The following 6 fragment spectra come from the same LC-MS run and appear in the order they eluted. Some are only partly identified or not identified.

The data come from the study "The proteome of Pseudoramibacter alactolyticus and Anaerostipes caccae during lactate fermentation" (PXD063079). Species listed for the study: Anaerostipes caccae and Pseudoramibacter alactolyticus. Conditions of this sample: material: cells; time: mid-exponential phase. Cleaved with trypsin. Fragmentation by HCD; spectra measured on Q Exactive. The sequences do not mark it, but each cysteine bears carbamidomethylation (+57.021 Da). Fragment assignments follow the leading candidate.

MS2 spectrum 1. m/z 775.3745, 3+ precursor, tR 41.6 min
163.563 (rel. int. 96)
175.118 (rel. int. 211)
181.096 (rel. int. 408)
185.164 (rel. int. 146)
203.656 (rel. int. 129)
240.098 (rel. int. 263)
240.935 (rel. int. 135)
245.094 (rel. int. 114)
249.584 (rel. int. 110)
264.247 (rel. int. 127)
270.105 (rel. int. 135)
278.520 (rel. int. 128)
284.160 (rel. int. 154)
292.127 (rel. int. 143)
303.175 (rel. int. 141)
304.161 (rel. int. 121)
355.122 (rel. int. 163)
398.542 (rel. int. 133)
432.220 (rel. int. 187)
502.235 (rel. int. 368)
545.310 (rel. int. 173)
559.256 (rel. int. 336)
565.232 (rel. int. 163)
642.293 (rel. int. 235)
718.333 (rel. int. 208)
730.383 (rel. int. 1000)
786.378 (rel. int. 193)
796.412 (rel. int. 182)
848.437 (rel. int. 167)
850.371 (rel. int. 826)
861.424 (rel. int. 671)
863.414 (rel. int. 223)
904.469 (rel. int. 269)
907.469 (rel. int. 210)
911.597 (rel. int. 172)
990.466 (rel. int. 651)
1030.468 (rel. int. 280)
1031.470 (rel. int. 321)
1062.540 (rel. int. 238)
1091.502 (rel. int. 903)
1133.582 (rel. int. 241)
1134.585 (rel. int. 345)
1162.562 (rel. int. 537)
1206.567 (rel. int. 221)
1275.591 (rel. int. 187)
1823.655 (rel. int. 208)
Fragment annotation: y1 +R = 175.118, y2 +E = 304.161, y3 +Q = 432.220, y4 +L = 545.310, y10 = 1162.562, b2 +M(+15.99)P = 245.094, b5 +SAV = 502.235, b6 +G = 559.256, b8 +YQ = 850.371, y7-H2O = 786.378, b2-CH4SO = 181.096, b10-H2O = 1030.468, b10-NH3 = 1031.470
Top candidate: M(+15.99)PSAVGYQPTLQTEMGALQER picked at isotope +1
Posterior probability: 0.80
Alternative assignments: MP(+15.99)SAVGYQPTLQTEMGALQER picked at isotope +1 0.10
Protein's organism: Anaerostipes caccae

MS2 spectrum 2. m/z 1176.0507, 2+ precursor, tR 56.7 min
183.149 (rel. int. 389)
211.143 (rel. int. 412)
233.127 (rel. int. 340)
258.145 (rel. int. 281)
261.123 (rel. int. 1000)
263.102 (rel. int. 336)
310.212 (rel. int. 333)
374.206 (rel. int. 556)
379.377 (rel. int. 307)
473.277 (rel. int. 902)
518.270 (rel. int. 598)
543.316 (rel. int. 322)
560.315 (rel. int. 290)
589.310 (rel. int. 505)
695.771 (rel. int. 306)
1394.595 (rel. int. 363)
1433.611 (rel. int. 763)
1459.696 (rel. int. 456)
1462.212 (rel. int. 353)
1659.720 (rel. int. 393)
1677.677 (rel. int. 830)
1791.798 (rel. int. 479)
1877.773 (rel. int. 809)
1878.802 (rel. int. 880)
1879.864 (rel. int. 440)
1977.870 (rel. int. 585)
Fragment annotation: y4 = 518.270, y5 +A = 589.310, y12 = 1433.611, y14 +ED = 1677.677, b2 +YP = 261.123, b3 +I = 374.206, b4 +V = 473.277, b5 +S = 560.315, y2-NH3 = 258.145, y14-H2O = 1659.720, a2 = 233.127, int(PI-CO) = 183.149, int(PI) = 211.143, int(PIV) = 310.212
Top candidate: YPIVSIEDGLDEEDWAGWQK picked at isotope +1
Posterior probability: 0.90
Molecular formula: C107H152N24O36 | Monoisotopic mass: 2349.0801 Da | Protein's organism: Pseudoramibacter alactolyticus

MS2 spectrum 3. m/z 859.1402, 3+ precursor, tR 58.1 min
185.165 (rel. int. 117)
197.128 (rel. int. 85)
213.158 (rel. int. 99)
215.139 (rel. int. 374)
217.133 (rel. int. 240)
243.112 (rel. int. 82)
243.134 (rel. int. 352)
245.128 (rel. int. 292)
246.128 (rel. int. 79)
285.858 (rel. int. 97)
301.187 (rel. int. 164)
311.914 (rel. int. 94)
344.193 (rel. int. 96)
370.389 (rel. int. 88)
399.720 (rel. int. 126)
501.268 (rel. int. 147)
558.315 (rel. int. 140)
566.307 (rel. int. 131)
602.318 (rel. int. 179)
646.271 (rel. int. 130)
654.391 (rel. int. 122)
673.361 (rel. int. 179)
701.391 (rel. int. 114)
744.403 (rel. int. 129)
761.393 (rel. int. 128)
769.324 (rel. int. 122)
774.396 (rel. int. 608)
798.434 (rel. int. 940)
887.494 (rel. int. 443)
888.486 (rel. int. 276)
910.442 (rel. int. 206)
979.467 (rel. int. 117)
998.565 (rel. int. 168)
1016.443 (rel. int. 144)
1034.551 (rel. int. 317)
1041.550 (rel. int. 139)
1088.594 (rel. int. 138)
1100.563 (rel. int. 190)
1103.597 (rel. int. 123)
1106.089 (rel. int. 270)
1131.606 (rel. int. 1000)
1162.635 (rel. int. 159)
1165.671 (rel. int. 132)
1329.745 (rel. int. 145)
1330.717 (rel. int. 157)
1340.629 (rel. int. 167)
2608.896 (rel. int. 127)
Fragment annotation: y3 +GPK = 301.187, y5 +AE = 501.268, y6 +T = 602.318, y7 +A = 673.361, y8 +T = 774.396, y9 +I = 887.494, y10 +F = 1034.551, y11 +P = 1131.606, y11 2+ = 566.307, b2 +IE = 243.134, b7 = 744.403, b12 = 1330.717, a2 = 215.139, int(PF-CO) = 217.133, int(PF) = 245.128
Top candidate: IELSSTLKTEIN(+0.98)LPFITATAEGPK picked at isotope +1
Posterior probability: 0.55
Alternative assignments: IELSSTLKTEINLPFITATAEGPK picked at isotope +2 0.35
Protein's organism: Pseudoramibacter alactolyticus

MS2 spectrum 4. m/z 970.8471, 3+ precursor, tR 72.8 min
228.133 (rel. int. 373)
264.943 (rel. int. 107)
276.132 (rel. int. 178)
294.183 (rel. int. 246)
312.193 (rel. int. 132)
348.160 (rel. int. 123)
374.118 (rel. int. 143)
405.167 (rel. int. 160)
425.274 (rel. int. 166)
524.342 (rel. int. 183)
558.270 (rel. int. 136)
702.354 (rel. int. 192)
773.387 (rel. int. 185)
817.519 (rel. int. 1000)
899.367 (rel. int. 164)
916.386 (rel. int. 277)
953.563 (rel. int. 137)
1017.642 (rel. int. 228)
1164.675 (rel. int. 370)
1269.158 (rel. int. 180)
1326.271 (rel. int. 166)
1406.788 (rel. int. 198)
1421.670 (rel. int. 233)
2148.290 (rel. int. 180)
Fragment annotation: y2 +FK = 294.183, y7 = 817.519, y9 +SI = 1017.642, y10 +M(+15.99) = 1164.675, b2 +IN = 228.133, b8 = 916.386, b8-NH3 = 899.367, int(IPT) = 312.193, int(IM(+15.99)S) = 348.160, int(DEE) = 374.118, int(IPTL) = 425.274, int(PTLLV) = 524.342
Top candidate: INVDEESELAQQFQIM(+15.99)SIPTLLVFK picked at isotope +2
Posterior probability: 0.85
Molecular formula: C131H210N30O42S | Monoisotopic mass: 2907.4940 Da | Protein's organism: Pseudoramibacter alactolyticus

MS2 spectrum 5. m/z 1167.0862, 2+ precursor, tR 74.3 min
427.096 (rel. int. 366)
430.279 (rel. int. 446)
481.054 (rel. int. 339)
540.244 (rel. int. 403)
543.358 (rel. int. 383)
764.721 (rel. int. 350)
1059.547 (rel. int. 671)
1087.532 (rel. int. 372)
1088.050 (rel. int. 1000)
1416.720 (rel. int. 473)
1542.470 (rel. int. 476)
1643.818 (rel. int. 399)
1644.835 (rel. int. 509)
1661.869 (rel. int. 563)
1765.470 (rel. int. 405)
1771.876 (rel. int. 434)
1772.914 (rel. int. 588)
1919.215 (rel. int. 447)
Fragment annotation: y5 = 543.358, y10 = 1059.547, y15 = 1643.818, y17 +GA = 1771.876, y21 2+ = 1087.532, y15 isotope = 1644.835
Top candidate: GTPGFTGADLENLMNEAALLAAR picked at isotope +1
Posterior probability: 0.90
Molecular formula: C100H162N28O34S | Monoisotopic mass: 2331.1529 Da | Protein's organism: Pseudoramibacter alactolyticus

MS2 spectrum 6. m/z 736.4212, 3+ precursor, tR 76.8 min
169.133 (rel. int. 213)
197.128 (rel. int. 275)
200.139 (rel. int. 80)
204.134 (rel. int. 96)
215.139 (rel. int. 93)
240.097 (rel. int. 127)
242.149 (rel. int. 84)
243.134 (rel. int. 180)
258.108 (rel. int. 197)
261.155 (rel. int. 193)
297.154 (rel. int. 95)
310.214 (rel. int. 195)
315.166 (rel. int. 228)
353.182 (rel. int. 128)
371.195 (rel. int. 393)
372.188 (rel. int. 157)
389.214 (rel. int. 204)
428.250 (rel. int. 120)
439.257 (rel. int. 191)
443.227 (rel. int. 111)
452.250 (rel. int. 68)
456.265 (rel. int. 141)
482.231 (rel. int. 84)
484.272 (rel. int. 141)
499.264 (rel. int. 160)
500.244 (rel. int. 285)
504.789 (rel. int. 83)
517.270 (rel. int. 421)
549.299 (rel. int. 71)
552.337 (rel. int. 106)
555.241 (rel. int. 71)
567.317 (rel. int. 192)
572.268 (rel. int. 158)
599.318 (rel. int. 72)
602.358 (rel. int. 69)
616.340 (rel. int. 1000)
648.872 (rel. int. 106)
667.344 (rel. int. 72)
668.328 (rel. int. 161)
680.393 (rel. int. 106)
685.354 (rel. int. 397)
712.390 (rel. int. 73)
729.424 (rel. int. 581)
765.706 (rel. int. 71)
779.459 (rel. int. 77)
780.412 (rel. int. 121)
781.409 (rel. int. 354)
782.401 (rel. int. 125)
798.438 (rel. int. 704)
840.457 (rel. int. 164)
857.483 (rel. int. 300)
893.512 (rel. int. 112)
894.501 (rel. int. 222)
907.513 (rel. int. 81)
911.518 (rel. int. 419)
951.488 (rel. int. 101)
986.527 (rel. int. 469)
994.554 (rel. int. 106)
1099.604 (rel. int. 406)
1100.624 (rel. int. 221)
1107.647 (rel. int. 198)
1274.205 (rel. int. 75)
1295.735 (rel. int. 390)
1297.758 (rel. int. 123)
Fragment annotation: y2 +GK = 204.134, y3 +G = 261.155, y4 +Q = 389.214, y5 +Q = 517.270, y6 +V = 616.340, y7 +I = 729.424, y8 +Q = 857.483, y9 +E = 986.527, y10 +L = 1099.604, y12 +PV = 1295.735, b3 +ISN = 315.166, b4 +I = 428.250, b6 +QE = 685.354, b7 +I = 798.438, b8 +L = 911.518, b10 +PV = 1107.647, y4-NH3 = 372.188, y5-NH3 = 500.244, y6-NH3 = 599.318, y8-NH3 = 840.457, y18-H2O 2+ = 994.554, b3-H2O = 297.154, b6-H2O = 667.344, b6-NH3 = 668.328, b7-NH3 = 781.409, b8-H2O = 893.512, int(PV-CO) = 169.133, int(PV) = 197.128, int(EI-CO) = 215.139, int(QE-H2O) = 240.097, int(IQ) = 242.149, int(EI) = 243.134, int(QE) = 258.108, int(LPV) = 310.214, int(IQE-H2O) = 353.182, int(IQE) = 371.195, int(PVLE) = 439.257, int(SNIQ) = 443.227, int(PVLEQ) = 567.317, int(PVLEQI) = 680.393
Top candidate: ISNIQEILPVLEQIVQQGGK picked at isotope +1
Posterior probability: 0.99
Molecular formula: C98H168N26O31 | Monoisotopic mass: 2205.2369 Da | Protein's organism: Pseudoramibacter alactolyticus